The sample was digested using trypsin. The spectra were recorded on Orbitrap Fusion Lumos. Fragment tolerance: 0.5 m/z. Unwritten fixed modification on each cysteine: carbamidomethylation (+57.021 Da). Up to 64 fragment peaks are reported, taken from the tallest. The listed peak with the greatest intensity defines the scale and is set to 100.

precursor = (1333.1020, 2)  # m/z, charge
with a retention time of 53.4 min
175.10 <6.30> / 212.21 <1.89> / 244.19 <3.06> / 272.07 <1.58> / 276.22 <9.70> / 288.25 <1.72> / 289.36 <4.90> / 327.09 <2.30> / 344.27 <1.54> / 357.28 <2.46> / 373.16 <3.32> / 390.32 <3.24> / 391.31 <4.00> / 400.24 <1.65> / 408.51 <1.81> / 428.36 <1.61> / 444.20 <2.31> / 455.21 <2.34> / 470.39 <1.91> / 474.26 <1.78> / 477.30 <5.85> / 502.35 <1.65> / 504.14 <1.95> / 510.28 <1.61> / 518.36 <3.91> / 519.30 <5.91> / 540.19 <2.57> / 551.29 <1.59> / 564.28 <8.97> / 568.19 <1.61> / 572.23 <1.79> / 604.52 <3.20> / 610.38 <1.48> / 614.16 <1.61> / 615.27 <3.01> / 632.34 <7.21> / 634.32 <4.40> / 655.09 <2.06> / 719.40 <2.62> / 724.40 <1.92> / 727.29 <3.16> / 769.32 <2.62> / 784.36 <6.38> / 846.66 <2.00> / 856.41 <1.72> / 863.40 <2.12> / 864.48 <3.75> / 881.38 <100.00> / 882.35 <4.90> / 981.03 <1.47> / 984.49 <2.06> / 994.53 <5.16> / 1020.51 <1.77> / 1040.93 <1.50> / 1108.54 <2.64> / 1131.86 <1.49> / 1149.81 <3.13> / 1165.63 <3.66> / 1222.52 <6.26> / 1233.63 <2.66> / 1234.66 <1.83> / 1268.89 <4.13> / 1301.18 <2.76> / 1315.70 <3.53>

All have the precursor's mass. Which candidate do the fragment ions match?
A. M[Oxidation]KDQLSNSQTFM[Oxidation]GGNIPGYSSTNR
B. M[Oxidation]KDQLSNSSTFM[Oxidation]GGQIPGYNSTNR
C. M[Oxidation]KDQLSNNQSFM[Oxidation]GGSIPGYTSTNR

A: M[Oxidation]KDQLSNSQTFM[Oxidation]GGNIPGYSSTNR. Match counts for b and y ions: 18 for A, 11 for B and 9 for C.

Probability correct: 0.99
Explained peaks: y8 at 881.38, b2 at 276.22, y5 at 564.28, b5 at 632.34, y7 at 784.36, y1 at 175.10, y12 at 1222.52, b4 at 519.30, y4 at 477.30, y9 at 994.53, y2 at 289.36, y8 M+1 at 882.35, b3 at 391.31, y11 at 1165.63, y3 at 390.32, a5 at 604.52, y6 at 727.29, b5-NH3 at 615.27, y10 at 1108.54, b6 at 719.40, y8-H2O at 863.40